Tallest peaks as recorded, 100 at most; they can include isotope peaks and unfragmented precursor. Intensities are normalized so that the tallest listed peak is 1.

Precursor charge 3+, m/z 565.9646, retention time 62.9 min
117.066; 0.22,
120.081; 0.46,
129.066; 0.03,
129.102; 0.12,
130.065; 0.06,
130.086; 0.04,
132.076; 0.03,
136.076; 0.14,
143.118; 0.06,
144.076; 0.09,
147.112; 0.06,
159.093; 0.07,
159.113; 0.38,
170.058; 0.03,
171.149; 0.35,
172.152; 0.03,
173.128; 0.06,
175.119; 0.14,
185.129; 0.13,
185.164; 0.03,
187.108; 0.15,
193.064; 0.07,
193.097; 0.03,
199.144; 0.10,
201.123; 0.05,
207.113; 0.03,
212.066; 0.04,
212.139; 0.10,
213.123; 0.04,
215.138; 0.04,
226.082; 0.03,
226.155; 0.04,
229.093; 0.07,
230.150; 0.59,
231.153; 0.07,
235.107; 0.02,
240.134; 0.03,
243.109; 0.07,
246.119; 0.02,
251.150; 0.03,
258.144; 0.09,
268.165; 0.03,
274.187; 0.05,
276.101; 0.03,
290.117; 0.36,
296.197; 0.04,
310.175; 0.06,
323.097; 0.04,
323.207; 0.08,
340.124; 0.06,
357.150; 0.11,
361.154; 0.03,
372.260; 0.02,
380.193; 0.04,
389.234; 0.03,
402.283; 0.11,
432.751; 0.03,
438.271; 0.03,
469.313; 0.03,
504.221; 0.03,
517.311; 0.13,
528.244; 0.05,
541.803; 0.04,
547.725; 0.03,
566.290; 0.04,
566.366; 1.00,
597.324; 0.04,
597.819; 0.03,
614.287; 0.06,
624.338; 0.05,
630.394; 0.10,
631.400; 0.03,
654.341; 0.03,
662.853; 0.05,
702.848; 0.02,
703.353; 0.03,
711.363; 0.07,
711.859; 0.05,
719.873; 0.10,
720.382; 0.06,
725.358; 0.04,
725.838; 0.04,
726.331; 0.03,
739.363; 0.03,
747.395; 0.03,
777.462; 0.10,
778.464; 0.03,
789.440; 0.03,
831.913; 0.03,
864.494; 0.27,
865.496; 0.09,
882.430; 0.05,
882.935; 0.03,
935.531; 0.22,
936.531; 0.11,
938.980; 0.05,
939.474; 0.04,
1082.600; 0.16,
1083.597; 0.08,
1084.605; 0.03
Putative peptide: [+43.0058]-TLNNQFASFIDKVR
Match confidence: 0.99
Other possibilities: nothing close
Molecular formula: C75H118N22O23
Monoisotopic mass: 1694.8740 Da
Precursor error: -1.2 ppm
Intensity explained: 45%
Bond coverage: 11 of 13
Protein: Keratin, type II cytoskeletal 78 (KRT78, Q8N1N4)
Observed mass: 1694.872 Da
Order not shown by the fragments: T1-L2, N4-Q5
Assignments: 175.119 -> y1 | 274.187 -> y2 | 402.283 -> y3 | 517.311 -> y4 | 630.394 -> y5 | 777.462 -> y6 | 389.234 -> y6++ | 864.494 -> y7 | 432.751 -> y7++ | 935.531 -> y8 | 1082.600 -> y9 | 541.803 -> y9++ | 662.853 -> y11++ | 719.873 -> y12++ | 258.144 -> b2 | 614.287 -> b5 | 597.324 -> y10-NH3++ | 654.341 -> y11-NH3++ | 711.363 -> y12-NH3++ | 240.134 -> b2-H2O | 702.848 -> b12-H2O++ | 117.066 -> a1 | 230.150 -> a2 | 207.113 -> int(SF-CO) | 229.093 -> int(NN) | 235.107 -> int(SF) | 243.109 -> int(NQ) | 357.150 -> int(NNQ) | 504.221 -> int(NNQF) | 120.081 -> immonium F | 231.153 -> a2 isotope | 631.400 -> y5 isotope | 703.353 -> b12-H2O++ isotope | 711.859 -> y12-NH3++ isotope | 778.464 -> y6 isotope | 865.496 -> y7 isotope | 936.531 -> y8 isotope | 1083.597 -> y9 isotope | 1084.605 -> y9 2nd isotope

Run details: The analysed material came from Homo sapiens. The sample: material: serum antibodies; extract: desmoglein affinity-purified (bound) fraction; method: LC-MS/MS, Q Exactive Plus. Proteins were digested with trypsin. The method of fragmentation was HCD.